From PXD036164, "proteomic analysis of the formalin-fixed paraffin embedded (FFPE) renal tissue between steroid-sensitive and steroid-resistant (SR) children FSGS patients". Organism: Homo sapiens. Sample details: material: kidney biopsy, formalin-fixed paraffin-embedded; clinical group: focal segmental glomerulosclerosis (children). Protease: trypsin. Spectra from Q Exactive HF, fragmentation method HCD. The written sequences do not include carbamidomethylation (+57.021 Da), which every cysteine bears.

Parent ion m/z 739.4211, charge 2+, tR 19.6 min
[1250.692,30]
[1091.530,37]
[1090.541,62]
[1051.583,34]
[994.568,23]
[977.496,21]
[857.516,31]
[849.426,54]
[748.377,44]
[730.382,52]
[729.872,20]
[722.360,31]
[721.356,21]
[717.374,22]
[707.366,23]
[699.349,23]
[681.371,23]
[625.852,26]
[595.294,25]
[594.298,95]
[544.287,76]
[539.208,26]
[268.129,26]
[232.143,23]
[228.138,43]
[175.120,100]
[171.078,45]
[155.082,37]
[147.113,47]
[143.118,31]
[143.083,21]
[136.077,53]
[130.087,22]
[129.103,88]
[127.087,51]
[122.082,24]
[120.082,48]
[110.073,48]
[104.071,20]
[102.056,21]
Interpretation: VQAQGHTLQVAGLR (strong, 90%)
PTMs: none; Error: +7.8 ppm; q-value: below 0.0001; Protein: Aldehyde dehydrogenase family 16 member A1 (ALDH16A1, Q8IZ83); Precursor neutral mass: 1476.828 Da; Stretches of unproven order: V1-Q2, A3-Q4, L8-L13
Fragment assignments:
  110.07 imm. H
  175.12 y1
  228.14 b2
  625.85 y12^2+
  681.37 y13-17^2+
  722.36 b7
  857.52 y8
  994.57 y9
  1051.58 y10
  1250.69 y12